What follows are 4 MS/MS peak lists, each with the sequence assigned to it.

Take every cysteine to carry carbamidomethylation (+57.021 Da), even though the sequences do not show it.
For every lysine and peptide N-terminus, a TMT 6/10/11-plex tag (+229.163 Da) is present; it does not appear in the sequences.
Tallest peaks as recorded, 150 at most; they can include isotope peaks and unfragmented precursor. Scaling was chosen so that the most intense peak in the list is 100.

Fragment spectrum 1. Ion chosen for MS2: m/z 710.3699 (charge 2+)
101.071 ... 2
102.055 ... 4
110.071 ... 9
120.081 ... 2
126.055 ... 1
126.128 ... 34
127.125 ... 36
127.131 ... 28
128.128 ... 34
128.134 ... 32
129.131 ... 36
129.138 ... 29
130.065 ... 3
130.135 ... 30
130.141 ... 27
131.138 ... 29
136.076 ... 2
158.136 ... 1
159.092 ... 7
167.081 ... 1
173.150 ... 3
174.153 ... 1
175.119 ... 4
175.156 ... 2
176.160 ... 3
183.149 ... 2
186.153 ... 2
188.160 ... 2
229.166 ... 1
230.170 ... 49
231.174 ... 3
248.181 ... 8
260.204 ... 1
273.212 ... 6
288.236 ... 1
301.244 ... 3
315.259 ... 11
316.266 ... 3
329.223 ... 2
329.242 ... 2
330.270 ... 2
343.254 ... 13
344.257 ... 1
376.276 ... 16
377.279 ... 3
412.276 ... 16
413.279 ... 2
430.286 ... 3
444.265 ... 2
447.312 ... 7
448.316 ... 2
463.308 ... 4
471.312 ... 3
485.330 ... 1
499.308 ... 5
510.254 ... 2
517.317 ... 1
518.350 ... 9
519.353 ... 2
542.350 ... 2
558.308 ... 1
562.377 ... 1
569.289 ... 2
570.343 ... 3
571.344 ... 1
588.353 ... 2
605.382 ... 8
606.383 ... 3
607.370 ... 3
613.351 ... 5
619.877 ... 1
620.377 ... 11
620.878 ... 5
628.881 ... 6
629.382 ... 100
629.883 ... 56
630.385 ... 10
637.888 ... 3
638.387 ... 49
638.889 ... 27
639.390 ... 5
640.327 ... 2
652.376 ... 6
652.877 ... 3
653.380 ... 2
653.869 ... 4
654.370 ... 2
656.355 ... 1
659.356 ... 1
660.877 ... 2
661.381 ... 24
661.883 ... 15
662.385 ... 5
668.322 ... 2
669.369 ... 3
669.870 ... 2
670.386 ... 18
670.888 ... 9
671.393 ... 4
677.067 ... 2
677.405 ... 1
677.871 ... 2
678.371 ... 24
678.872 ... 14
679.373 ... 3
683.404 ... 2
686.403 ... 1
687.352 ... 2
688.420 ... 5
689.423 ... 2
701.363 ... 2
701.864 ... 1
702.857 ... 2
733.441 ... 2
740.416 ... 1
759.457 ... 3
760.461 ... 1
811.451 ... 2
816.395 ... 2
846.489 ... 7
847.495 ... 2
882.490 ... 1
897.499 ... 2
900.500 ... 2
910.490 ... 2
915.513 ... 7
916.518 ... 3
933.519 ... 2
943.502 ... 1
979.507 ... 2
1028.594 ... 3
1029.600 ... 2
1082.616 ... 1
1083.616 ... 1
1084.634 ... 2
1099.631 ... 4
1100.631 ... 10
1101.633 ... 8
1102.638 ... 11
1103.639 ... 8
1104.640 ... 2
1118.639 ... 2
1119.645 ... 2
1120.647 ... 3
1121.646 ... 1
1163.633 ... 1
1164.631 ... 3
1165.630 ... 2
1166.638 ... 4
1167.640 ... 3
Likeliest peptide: LS[+79.9663]SAM[+15.9949]SAAK
Reliability: 98%
Lower-ranked matches: none found
Modified residues: phosphorylation on S2 and oxidation on M5; Share of listed intensity explained: 52%; Taxon: Rattus norvegicus
Annotation: tag reporter (126.128); tag reporter (127.125); tag reporter (127.131); tag reporter (128.128); tag reporter (128.134); tag reporter (129.131); tag reporter (129.138); tag reporter (130.135); tag reporter (130.141); tag reporter (131.138); cleaved tag (230.170); cleaved tag isotope (231.174); a1 (315.259); b1 (343.254); b1 isotope (344.257); y1 (376.276); y1 isotope (377.279); b2-H3PO4 (412.276); b2-H3PO4 isotope (413.279); y2-NH3 (430.286); y2 (447.312); y2 isotope (448.316); b3-H3PO4 (499.308); b2 (510.254); y3 (518.350); y3 isotope (519.353); a3 (569.289); b4-H3PO4 (570.343); b4-H3PO4 isotope (571.344); y4-NH3 (588.353); y4 (605.382); y4 isotope (606.383); a4 (640.327); prec-H3PO4(2+) (661.381); prec-H3PO4(2+) isotope (661.883); prec-H3PO4(2+) 2nd isotope (662.385); b4 (668.322); prec-CH4SO(2+) (678.371); prec-CH4SO(2+) isotope (678.872); prec-CH4SO(2+) 2nd isotope (679.373); y5-CH4SO (688.420); y5-CH4SO isotope (689.423); prec-H2O(2+) (701.363); prec-H2O(2+) isotope (701.864); y6-CH4SO (759.457); y6-CH4SO isotope (760.461); y7-CH4SO (846.489); y7-CH4SO isotope (847.495); y7 (910.490); y8-H3PO4 (979.507)

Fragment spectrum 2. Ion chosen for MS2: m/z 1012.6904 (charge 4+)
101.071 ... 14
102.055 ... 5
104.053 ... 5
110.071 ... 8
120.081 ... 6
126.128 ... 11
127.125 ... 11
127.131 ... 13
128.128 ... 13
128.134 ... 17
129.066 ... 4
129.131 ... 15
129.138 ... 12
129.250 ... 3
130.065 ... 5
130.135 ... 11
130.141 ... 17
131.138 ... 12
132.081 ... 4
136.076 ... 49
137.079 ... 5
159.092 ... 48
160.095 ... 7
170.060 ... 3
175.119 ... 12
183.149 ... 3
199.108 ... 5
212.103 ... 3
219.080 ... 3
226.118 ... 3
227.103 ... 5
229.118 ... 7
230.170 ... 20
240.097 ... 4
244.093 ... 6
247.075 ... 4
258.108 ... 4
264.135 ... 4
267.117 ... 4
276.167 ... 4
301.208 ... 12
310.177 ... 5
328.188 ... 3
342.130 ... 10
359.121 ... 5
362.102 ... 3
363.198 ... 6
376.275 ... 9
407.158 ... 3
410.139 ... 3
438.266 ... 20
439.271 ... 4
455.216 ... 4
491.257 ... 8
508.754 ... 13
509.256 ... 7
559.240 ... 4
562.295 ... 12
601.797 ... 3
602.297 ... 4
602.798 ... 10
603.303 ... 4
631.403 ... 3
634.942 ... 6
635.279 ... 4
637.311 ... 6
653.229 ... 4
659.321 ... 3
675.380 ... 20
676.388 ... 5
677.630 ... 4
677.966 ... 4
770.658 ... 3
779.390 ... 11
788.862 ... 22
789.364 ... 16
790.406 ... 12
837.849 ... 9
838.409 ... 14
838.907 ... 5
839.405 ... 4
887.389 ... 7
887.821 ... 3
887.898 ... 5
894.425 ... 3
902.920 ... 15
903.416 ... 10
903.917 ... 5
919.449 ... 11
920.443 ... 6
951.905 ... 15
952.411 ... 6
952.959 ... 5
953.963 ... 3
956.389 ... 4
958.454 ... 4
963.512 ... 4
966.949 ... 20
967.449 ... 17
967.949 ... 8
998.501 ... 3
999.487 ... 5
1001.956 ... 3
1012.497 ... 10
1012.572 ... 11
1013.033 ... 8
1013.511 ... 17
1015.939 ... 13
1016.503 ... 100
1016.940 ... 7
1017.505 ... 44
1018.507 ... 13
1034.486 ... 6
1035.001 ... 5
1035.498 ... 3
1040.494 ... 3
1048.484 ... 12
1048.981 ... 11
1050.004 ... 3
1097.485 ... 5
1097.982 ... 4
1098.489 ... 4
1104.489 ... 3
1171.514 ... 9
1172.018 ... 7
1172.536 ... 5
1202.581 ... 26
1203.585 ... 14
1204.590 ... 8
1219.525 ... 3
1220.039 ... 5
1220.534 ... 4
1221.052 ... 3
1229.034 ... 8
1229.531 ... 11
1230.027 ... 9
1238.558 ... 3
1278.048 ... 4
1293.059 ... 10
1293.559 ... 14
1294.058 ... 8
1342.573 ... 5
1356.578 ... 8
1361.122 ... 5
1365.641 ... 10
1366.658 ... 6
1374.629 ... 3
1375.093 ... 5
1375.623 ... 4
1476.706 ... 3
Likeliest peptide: AHPEDRGPDS[+79.9663]STDVEQYMDDQYWPEDLAQSTR
Reliability: 85%
Lower-ranked matches: AHPEDRGPDSS[+79.9663]TDVEQYMDDQYWPEDLAQSTR (5%)
Modified residues: phosphorylation on S10; Share of listed intensity explained: 78%
Annotation, assuming the first: imm(Q) (101.071); imm(E) (102.055); imm(M) (104.053); imm(H) (110.071); tag reporter (126.128); tag reporter (127.125); tag reporter (127.131); tag reporter (128.128); tag reporter (128.134); tag reporter (129.131); tag reporter (129.138); tag reporter (130.135); tag reporter (130.141); tag reporter (131.138); imm(Y) (136.076); imm(Y) isotope (137.079); imm(W) (159.092); imm(W) isotope (160.095); y1 (175.119); internal-PE-CO (199.108); internal-MD-CO (219.080); internal-PE (227.103); internal-VE (229.118); cleaved tag (230.170); internal-EQ-H2O (240.097); internal-DQ (244.093); internal-MD (247.075); internal-EQ (258.108); y2 (276.167); b1 (301.208); internal-PED (342.130); internal-DDQ (359.121); internal-MDD (362.102); y3 (363.198); internal-DQY (407.158); internal-YMD (410.139); b2 (438.266); b2 isotope (439.271); internal-PEDL (455.216); y4 (491.257); y9(2+) (508.754); y9(2+) isotope (509.256); y5 (562.295); y10(2+) (601.797); y10(2+) isotope (602.297); b9(2+) (602.798); b9(2+) isotope (603.303); b15(3+) (634.942); b15(3+) isotope (635.279); b10-H3PO4(2+) (637.311); y6 (675.380); y6 isotope (676.388); b16(3+) (677.630); b16(3+) isotope (677.966); b5 (779.390); b13-H3PO4(2+) (788.862); b13-H3PO4(2+) isotope (789.364); y7 (790.406); b13(2+) (837.849); b14(2+) (887.389); b14(2+) isotope (887.898); b15-H3PO4(2+) (902.920); b15-H3PO4(2+) isotope (903.416); b15-H3PO4(2+) 2nd isotope (903.917); y8 (919.449); b15(2+) (951.905); b15(2+) isotope (952.411); b16-H3PO4(2+) (966.949); b16-H3PO4(2+) isotope (967.449); b16-H3PO4(2+) 2nd isotope (967.949); y9-H2O (998.501); b16(2+) (1015.939); y9 (1016.503); y9 isotope (1017.505); y9 2nd isotope (1018.507); b17-H3PO4(2+) (1048.484); b17-H3PO4(2+) isotope (1048.981); b19-H3PO4(2+) (1171.514); b19-H3PO4(2+) isotope (1172.018); y10 (1202.581); y10 isotope (1203.585); y10 2nd isotope (1204.590); b20-H3PO4(2+) (1229.034); b20-H3PO4(2+) isotope (1229.531); b20-H3PO4(2+) 2nd isotope (1230.027); b21-H3PO4(2+) (1293.059); b21-H3PO4(2+) isotope (1293.559); b21-H3PO4(2+) 2nd isotope (1294.058); y11 (1365.641)

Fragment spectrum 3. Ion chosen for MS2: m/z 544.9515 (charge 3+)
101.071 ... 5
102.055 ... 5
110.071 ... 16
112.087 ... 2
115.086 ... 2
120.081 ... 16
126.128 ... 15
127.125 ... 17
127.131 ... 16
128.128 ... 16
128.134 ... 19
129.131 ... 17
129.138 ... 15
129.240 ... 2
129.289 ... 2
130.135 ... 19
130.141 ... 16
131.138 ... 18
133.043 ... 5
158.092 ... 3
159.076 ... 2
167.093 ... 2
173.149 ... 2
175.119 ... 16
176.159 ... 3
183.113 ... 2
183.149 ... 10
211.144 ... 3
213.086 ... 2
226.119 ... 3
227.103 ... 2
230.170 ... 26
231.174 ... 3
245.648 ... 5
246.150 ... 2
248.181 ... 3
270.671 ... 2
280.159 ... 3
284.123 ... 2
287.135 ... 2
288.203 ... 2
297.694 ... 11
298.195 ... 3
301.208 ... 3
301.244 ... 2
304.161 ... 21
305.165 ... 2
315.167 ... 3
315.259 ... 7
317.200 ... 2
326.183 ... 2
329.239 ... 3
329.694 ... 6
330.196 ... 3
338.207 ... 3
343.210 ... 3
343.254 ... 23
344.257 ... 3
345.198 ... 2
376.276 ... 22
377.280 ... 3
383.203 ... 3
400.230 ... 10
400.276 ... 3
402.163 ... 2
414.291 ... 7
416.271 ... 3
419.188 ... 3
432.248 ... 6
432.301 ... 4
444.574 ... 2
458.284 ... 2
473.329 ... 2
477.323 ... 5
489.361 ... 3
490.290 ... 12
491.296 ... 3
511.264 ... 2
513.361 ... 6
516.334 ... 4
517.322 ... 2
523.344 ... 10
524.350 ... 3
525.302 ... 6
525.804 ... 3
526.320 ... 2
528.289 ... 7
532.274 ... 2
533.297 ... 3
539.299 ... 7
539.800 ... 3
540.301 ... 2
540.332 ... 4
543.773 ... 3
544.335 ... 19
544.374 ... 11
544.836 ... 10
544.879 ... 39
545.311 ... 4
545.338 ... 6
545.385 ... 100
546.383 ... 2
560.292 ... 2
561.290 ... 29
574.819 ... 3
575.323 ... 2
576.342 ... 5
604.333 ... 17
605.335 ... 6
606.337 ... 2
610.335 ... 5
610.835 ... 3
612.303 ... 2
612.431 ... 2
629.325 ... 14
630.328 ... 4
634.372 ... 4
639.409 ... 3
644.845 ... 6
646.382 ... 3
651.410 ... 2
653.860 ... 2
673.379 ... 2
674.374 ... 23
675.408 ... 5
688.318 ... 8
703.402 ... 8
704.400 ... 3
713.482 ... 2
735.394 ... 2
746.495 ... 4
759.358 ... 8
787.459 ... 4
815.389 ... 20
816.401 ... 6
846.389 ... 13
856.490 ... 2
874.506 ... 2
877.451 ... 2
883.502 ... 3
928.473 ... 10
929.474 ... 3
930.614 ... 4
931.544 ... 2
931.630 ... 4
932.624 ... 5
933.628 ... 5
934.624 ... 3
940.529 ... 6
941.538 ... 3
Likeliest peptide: AMELLSACQGPAR
Reliability: 99%
Lower-ranked matches: none found
Modified residues: only the fixed ones; Share of listed intensity explained: 34%; Taxon: Rattus norvegicus
Annotation: imm(Q) (101.071); imm(E) (102.055); imm(R-NH3) (112.087); tag reporter (126.128); tag reporter (127.125); tag reporter (127.131); tag reporter (128.128); tag reporter (128.134); tag reporter (129.131); tag reporter (129.138); tag reporter (130.135); tag reporter (130.141); tag reporter (131.138); imm(C(cam)) (133.043); y1-NH3 (158.092); y1 (175.119); internal-GPA (226.119); cleaved tag (230.170); cleaved tag isotope (231.174); b1 (301.208); y3-NH3 (326.183); y3 (343.210); y4-NH3 (383.203); y4 (400.230); b2 (432.248); y5-NH3 (511.264); y5 (528.289); a3 (533.297); b3 (561.290); a4 (646.382); b4 (674.374); y6 (688.318); y7 (759.358); b5 (787.459); y8 (846.389)

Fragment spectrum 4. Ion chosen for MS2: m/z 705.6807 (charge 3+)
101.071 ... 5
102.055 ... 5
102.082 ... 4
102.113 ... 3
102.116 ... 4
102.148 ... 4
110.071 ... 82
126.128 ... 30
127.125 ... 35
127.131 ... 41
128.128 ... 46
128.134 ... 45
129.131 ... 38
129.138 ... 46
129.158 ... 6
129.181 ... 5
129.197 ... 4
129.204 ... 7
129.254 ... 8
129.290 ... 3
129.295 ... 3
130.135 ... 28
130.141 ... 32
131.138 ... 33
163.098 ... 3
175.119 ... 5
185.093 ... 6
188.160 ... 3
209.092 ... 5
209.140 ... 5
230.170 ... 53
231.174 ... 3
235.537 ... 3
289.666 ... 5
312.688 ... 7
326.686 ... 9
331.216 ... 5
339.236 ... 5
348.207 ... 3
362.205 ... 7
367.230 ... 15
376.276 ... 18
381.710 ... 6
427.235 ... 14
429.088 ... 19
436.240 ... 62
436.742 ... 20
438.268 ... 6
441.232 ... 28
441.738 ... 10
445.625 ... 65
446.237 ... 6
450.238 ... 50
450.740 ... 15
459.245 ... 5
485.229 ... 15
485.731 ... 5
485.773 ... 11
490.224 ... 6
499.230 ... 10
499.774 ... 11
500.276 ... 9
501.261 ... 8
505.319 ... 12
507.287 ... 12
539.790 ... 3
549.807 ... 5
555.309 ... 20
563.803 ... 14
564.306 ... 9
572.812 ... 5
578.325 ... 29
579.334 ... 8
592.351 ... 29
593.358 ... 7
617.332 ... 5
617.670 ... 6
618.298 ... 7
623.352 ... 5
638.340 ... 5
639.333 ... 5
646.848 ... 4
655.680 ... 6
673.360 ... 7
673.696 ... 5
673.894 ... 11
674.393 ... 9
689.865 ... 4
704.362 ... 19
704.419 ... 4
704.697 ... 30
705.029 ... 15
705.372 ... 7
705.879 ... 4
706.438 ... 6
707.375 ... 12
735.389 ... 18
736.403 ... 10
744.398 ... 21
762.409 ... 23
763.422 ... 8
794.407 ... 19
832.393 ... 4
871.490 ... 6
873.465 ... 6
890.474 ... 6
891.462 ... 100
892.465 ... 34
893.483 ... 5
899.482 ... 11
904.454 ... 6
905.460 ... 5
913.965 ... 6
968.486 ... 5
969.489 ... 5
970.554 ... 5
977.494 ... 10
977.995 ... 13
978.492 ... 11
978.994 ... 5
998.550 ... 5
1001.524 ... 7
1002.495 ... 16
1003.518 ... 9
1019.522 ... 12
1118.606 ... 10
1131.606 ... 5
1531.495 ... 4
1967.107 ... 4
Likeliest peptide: HAS[+79.9663]APSHVQPSDSEK
Reliability: 95%
Lower-ranked matches: none found
Modified residues: phosphorylation on S3; Share of listed intensity explained: 59%; Taxon: Rattus norvegicus
Annotation: imm(Q) (101.071); imm(E) (102.055); imm(H) (110.071); tag reporter (126.128); tag reporter (127.125); tag reporter (127.131); tag reporter (128.128); tag reporter (128.134); tag reporter (129.131); tag reporter (129.138); tag reporter (130.135); tag reporter (130.141); tag reporter (131.138); internal-PS (185.093); cleaved tag (230.170); cleaved tag isotope (231.174); b4-H3PO4(2+) (289.666); a1 (339.236); b1 (367.230); y1 (376.276); b6-H3PO4(2+) (381.710); b2 (438.268); y6(2+) (446.237); b7-H3PO4(2+) (450.238); b7-H3PO4(2+) isotope (450.740); b7-H2O(2+) (490.224); b7(2+) (499.230); b8-H3PO4(2+) (499.774); b8-H3PO4(2+) isotope (500.276); y7-H2O(2+) (501.261); y2 (505.319); b3-H3PO4 (507.287); b9-H3PO4(2+) (563.803); b9-H3PO4(2+) isotope (564.306); b4-H3PO4 (578.325); b4-H3PO4 isotope (579.334); y3 (592.351); y3 isotope (593.358); y4 (707.375); b6-H3PO4 (762.409); y5 (794.407); y6-H2O (873.465); y6 (891.462); y6 isotope (892.465); b7-H3PO4 (899.482); b8-H3PO4 (998.550); y7-H2O (1001.524); y7-NH3 (1002.495); y7 (1019.522); y8 (1118.606)

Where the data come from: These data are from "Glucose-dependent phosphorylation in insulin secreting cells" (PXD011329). This one is from Rattus norvegicus. The peptides come from proteins digested with trypsin. MS/MS acquired on LTQ Orbitrap Elite.